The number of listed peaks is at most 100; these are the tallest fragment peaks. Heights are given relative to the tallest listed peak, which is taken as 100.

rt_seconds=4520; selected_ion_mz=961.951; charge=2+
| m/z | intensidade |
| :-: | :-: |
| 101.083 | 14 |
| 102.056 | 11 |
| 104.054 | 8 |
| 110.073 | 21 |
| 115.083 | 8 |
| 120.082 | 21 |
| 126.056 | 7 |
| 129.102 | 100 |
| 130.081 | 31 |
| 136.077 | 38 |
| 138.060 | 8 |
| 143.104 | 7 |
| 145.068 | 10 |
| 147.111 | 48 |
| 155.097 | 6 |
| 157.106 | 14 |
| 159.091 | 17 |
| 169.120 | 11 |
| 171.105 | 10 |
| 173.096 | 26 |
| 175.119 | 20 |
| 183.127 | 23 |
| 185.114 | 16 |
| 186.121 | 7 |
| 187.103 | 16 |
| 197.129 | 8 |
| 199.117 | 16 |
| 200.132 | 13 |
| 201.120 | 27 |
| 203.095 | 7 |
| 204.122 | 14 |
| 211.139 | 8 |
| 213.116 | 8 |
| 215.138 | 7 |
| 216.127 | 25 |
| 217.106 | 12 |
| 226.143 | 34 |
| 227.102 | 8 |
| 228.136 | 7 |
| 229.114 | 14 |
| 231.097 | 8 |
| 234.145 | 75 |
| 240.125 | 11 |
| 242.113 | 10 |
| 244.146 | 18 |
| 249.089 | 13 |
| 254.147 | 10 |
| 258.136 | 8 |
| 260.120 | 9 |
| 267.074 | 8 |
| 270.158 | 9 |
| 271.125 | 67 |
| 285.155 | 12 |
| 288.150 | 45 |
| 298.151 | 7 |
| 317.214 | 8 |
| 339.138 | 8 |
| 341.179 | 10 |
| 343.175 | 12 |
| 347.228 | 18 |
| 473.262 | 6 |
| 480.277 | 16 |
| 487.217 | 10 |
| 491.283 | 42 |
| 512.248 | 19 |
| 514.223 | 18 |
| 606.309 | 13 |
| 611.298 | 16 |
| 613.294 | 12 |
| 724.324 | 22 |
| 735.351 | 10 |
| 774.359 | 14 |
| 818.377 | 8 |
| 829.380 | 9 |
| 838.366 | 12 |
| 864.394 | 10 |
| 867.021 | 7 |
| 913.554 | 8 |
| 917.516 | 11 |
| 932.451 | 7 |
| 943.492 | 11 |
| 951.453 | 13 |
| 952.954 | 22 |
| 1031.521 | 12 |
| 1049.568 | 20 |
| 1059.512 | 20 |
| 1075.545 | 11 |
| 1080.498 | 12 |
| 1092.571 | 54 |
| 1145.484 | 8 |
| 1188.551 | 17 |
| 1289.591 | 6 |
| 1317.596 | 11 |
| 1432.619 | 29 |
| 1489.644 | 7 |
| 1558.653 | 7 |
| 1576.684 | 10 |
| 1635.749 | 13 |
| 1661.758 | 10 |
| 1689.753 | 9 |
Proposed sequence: MRPPEYWVEEDGSLSK, probability 0.99
Mods: none | Theoretical neutral mass: 1921.8880 Da | Bonds covered: 11 of 15 | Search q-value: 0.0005 | Measured neutral mass: 1921.887 Da | Order taken from the database: M1-R2, P3-E5, W7-V8
Peak labels: 129.10 y1-H2O; 234.15 y2; 271.13 b2-NH3; 147.11 y1; 288.15 b2; 491.28 y5; 136.08 Y immonium; 1432.62 b11; 952.95 p-H2O²⁺; 1059.51 b8; 347.23 y3; 1188.55 b9; 159.09 W immonium; 611.30 b5; 774.36 b6; 1635.75 y14; 606.31 y6; 1317.60 b10; 102.06 E immonium; 1576.68 b13; 1661.76 a14; 487.22 int. PPEY; 735.35 y7; 864.39 y8; 1689.75 b14; 104.05 M immonium; 818.38 y14²⁺; 1489.64 b12; 1558.65 b13-H2O; 1289.59 a10

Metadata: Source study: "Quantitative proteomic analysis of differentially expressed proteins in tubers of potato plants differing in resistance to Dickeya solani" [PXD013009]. Sample origin: Solanum tuberosum. Recorded for this sample: material: tuber tissue. Cleaved with trypsin. Mass spectrometer used: Q Exactive.